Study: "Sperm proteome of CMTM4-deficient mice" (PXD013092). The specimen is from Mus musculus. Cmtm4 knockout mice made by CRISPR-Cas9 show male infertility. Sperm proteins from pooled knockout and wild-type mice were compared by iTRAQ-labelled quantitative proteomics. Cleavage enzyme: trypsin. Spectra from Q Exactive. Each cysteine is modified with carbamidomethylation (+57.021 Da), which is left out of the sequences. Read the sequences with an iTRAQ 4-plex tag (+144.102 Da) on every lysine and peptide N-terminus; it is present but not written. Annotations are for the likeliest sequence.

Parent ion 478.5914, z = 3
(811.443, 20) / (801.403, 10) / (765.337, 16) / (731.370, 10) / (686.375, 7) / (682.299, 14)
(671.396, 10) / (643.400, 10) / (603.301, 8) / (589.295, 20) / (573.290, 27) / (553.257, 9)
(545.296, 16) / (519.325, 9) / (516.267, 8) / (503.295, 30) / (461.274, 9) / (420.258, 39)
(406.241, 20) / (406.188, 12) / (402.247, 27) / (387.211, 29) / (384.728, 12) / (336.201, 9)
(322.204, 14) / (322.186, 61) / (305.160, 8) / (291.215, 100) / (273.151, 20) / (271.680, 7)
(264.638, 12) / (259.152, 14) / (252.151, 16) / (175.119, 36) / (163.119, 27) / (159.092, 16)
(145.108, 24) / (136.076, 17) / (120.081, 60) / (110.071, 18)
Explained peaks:
291.215	y1+
420.258	y2+
387.211	b2+
402.247	y2-H2O+
573.290	b3+
145.108	tag ion
159.092	imm W
545.296	a3+
259.152	b1+
801.403	b5+
731.370	y5-NH3+
519.325	y3+
686.375	b4+
Peptide candidates:
#1 NQWIDNVEK - 99%
Calculated mass: 1432.7554 Da
Cleavages seen: 8 of 8
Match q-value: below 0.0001
Protein's organism: Mus musculus
Measured neutral mass: 1432.752 Da
Order not shown by the fragments: none